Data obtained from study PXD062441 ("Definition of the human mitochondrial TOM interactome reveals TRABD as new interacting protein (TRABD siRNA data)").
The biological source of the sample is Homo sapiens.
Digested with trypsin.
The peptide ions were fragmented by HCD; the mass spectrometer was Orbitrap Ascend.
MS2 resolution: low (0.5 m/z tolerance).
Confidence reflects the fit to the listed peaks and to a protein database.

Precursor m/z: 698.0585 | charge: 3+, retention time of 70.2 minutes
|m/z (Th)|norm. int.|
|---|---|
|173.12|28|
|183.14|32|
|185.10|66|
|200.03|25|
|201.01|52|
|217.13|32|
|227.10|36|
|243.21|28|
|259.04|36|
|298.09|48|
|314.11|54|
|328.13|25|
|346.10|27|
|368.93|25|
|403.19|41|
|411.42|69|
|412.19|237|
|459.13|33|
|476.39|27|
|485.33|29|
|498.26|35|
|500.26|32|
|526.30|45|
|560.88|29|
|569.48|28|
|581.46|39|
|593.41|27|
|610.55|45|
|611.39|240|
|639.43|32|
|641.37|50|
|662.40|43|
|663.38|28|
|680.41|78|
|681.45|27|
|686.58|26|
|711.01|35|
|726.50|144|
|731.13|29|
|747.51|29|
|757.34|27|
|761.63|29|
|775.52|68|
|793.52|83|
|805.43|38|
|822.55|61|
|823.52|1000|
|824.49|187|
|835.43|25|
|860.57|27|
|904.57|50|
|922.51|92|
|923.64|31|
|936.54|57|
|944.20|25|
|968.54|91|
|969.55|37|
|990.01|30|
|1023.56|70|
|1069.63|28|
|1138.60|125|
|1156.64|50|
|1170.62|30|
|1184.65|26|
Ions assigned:
185.10 → y1 +R[Label:13C(6)15N(4)]
411.42 → y3 +LI
611.39 → y5 +SL
726.50 → y6 +D
823.52 → y7 +P
412.19 → y7++
936.54 → y8 +I
1023.56 → y9 +S
1170.62 → y10 +F
581.46 → b5
680.41 → b6 +V
793.52 → b7 +I
922.51 → b8 +E
1069.63 → b9 +F
1156.64 → b10 +S
593.41 → y5-H2O
662.40 → b6-H2O
775.52 → b7-H2O
1138.60 → b10-H2O
681.45 → b6 iso1
824.49 → y7 iso1
923.64 → b8 iso1
Top hit: EK[Label:13C(6)15N(2)]LDSVIEFSIPDSLLIR[Label:13C(6)15N(4)] - 99%
Chemical formula: C82[13C]12H156N16[15N]6O30; Theoretical neutral mass: 2091.1582 Da; Bonds covered: 11 of 17; Organism: Homo sapiens; Residues the ladder does not order: E1-S5, S14-L15